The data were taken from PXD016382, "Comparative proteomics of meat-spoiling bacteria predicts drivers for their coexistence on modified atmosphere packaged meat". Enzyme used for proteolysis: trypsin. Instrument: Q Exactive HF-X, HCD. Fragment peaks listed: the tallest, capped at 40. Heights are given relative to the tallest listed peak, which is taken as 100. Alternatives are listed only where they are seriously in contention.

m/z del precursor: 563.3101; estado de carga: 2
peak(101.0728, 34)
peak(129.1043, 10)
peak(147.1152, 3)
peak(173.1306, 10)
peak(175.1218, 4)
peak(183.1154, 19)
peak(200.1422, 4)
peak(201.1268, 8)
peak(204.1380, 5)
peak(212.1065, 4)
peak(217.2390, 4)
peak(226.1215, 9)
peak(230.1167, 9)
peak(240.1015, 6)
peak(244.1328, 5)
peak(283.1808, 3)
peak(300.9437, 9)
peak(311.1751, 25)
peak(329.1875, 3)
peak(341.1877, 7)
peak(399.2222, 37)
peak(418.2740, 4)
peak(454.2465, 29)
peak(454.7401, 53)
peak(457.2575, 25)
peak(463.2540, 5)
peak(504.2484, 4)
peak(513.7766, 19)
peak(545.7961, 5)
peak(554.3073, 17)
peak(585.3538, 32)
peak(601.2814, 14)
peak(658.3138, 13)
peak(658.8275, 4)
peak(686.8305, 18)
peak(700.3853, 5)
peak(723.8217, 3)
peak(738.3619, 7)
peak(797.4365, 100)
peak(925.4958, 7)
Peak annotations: y1 (175.1218); y4 (457.2575); y5 (585.3538); y6 (700.3853); y7 (797.4365); y7++ (399.2222); y8 (925.4958); y8++ (463.2540); y9++ (513.7766); b2 (201.1268); b3 (329.1875); y8-H2O++ (454.2465); y8-NH3++ (454.7401); b2-H2O (183.1154); b3-H2O (311.1751); a2 (173.1306); p-H2O++ (554.3073); internal-TQ-H2O (212.1065); internal-QP (226.1215); internal-TQ (230.1167); internal-DK (244.1328); internal-PDK (341.1877); immonium Q (101.0728)
Best hit: VTQPDKPQGR [0.99]
PTMs: none; Elemental formula: C47H80N16O16; Precursor mass error: +10.5 ppm; Neutral mass: 1124.606 Da